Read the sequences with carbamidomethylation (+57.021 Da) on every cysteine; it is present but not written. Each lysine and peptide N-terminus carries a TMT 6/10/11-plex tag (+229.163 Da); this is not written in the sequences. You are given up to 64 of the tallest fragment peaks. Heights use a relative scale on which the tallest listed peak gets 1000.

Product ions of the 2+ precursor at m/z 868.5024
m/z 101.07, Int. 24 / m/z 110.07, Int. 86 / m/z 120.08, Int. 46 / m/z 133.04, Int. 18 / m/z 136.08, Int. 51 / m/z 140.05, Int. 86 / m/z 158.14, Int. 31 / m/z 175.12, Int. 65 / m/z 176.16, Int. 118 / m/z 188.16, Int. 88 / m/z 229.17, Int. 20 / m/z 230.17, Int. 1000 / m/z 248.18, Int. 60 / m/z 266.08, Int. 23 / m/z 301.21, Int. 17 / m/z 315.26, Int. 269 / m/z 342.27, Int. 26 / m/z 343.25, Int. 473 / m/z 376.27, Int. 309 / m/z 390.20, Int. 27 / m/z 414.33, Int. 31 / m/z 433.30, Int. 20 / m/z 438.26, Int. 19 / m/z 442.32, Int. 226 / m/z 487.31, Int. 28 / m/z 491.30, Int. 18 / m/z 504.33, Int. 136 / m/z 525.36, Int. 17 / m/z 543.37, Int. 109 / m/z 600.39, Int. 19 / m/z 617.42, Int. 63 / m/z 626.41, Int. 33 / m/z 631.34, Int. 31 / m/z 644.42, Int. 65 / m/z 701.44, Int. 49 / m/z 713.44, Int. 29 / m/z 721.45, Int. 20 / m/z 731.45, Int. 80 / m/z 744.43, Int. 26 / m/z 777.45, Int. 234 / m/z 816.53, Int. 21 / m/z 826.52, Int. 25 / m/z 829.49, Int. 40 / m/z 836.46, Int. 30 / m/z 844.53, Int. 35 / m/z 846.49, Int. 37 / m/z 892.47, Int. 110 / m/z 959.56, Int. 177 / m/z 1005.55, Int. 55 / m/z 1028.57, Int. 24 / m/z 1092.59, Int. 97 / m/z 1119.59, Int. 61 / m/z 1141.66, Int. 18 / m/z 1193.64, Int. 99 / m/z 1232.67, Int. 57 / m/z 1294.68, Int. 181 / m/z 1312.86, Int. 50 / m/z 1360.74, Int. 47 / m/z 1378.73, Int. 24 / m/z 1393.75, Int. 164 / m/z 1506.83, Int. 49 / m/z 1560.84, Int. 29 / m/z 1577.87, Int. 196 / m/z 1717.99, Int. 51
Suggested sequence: IVTTSLDCLQK
Reliability: 0.99
Modifications: only the fixed ones
Molecular formula: C70[13C]8H136N16[15N]2O23S
Calculated mass: 1734.9956 Da
Share of listed intensity explained: 74%
Backbone bonds with an ion: 10 of 10
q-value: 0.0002
From protein: SEC7 domain-containing protein (NEMVEDRAFT_v1g102625, A7S350)
Measured neutral mass: 1734.990 Da
Identified fragments: 101.07 = immonium Q, 133.04 = immonium C(cam), 230.17 = intact tag, 315.26 = a1, 343.25 = b1, 376.27 = y1, 414.33 = a2, 442.32 = b2, 487.31 = y2-NH3, 504.33 = y2, 525.36 = b3-H2O, 543.37 = b3, 600.39 = y3-NH3, 617.42 = y3, 626.41 = b4-H2O, 644.42 = b4, 713.44 = b5-H2O, 731.45 = b5, 777.45 = y4, 816.53 = a6, 826.52 = b6-H2O, 844.53 = b6, 892.47 = y5, 959.56 = b7, 1005.55 = y6, 1092.59 = y7, 1119.59 = b8, 1193.64 = y8, 1232.67 = b9, 1294.68 = y9, 1360.74 = b10, 1393.75 = y10

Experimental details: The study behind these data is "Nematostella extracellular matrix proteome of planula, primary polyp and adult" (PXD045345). The sample analysed here came from Nematostella vectensis. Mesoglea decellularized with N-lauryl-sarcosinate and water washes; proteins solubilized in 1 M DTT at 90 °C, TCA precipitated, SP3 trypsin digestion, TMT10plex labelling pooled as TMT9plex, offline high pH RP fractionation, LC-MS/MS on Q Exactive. Sample details: material: decellularized mesoglea (extracellular matrix). The proteins were cleaved with trypsin. Analysis was carried out on Q Exactive.